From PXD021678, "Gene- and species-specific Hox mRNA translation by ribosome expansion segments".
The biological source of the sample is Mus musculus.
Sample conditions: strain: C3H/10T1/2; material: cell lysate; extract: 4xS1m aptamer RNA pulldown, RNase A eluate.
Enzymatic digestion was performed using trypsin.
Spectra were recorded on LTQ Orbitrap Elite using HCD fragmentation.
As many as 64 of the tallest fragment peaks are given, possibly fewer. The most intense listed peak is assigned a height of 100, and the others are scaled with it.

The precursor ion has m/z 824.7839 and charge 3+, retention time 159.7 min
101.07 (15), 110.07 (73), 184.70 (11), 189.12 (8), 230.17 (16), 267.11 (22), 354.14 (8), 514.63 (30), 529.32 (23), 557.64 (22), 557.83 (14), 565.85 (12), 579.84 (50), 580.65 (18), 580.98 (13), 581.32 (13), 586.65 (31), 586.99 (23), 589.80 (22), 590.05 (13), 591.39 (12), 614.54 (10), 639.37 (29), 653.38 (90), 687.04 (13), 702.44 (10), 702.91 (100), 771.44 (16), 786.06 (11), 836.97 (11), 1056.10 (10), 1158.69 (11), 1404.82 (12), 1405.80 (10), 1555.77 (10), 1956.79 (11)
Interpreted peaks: 189.12 y2 | 529.32 b5²⁺ | 1158.69 b6 | 579.84 b6²⁺ | 653.38 b7²⁺ | 1404.82 b8 | 702.91 b8²⁺ | 771.44 b9²⁺ | 267.11 HE internal | 354.14 HES internal | 101.07 imm. Q | 110.07 imm. H | 230.17 whole tag
Assignment: [+229.1629]-C[+57.0215]K[+229.1629]PVNTFVHESLADVQAV (90%)
Chemical formula: C104[13C]8H180N26[15N]2O32S
Calculated mass: 2471.3248 Da
Share of listed intensity explained: 55%
From protein: Ribonuclease pancreatic (RNASE1, P61823)
Position in protein: 66-83